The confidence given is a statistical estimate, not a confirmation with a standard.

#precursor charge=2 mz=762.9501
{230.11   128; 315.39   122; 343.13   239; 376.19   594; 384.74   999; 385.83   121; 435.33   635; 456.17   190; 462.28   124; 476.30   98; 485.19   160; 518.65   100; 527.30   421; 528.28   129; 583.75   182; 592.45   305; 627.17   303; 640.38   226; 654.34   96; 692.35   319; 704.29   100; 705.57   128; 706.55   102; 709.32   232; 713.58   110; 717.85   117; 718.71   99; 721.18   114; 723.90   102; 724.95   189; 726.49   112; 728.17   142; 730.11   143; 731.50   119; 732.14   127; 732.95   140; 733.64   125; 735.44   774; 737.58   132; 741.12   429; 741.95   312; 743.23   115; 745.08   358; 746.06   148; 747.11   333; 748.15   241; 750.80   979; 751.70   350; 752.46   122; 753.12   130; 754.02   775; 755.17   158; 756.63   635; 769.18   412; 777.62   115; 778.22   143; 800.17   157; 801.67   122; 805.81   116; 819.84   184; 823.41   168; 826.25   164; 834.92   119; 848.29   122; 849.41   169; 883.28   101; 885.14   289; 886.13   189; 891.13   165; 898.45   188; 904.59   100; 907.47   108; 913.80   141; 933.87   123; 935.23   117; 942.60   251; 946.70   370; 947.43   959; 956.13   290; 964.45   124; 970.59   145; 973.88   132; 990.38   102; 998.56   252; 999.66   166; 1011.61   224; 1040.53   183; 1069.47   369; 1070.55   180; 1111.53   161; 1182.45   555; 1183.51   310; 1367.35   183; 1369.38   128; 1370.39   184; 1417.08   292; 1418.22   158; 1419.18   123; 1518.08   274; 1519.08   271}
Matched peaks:
* 485.19 = y5+
* 627.17 = y7+ +AA
* 885.14 = y9+ +EE
* 1069.47 = y11+ +AL
* 1182.45 = y12+ +L
* 456.17 = b2+ +[TMT6plex]-LL
* 527.30 = b3+ +A
* 640.38 = b4+ +L
* 769.18 = b5+ +E
* 898.45 = b6+ +E
* 1040.53 = b8+ +AA
* 1111.53 = b9+ +A
* 343.13 = b1+ or y3+
* 754.02 = precursor-H2O++
* 528.28 = b3+ 13C
* 886.13 = y9+ 13C
* 1070.55 = y11+ 13C
* 1183.51 = y12+ 13C
Call: [TMT6plex]-LLALEEAAAAPAR
Reliability: high, 99%
Theoretical neutral mass: 1523.8874 Da | Precursor error: -1.2 ppm | Share of listed intensity explained: 22% | Cleavages seen: 8 of 12 | Observed mass: 1523.886 Da | Order not fixed by the main ion series: A10-R13

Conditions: Organisms in this study: Homo sapiens and Mus musculus. The sample: material: hippocampus; tmt channels: Ubqln2 knockout and wild type littermates mixed; method: TMT10-plex SPS-MS3, Orbitrap Fusion; fraction: 9. Protein digestion was performed with trypsin. MS/MS fragmentation: CID. Low-resolution MS/MS; allow 0.5 m/z on fragment masses.